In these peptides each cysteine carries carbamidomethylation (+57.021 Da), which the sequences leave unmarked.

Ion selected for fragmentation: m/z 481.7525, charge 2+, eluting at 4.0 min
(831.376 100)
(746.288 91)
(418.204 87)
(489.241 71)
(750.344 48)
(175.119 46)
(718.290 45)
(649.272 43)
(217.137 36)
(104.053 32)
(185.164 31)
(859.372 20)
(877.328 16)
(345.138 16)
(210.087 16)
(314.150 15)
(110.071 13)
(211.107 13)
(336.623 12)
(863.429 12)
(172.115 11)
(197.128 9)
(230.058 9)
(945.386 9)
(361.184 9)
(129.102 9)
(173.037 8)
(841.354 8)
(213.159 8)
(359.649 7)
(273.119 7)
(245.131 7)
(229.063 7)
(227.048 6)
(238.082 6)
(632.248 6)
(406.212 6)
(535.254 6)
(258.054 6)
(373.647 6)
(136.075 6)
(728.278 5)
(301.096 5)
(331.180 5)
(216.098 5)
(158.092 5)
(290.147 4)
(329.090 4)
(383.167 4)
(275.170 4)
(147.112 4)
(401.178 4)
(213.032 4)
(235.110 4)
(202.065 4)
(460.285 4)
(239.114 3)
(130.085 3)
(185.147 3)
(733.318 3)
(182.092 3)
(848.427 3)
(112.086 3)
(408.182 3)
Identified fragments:
- 147.112: y1
- 275.170: y2
- 406.212: y3
- 535.254: y4
- 750.344: y6
- 863.429: y7
- 213.159: b2
- 129.102: y1-H2O
- 130.085: y1-NH3
- 733.318: y6-NH3
- 185.164: a2
- 104.053: imm(M)
Peptide candidates:
1. VLSQEMQK (prob. 0.99)
Calculated monoisotopic mass: 961.4903 Da; Mass error: +0.2 ppm; Matched intensity: 17%; Bonds covered: 6 of 7; Precursor neutral mass: 961.490 Da

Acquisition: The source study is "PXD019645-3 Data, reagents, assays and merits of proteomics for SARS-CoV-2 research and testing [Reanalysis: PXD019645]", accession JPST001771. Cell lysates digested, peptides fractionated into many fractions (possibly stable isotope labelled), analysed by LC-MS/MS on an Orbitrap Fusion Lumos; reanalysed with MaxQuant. The sample: material: cells. Digested with trypsin. Run on Orbitrap Fusion Lumos.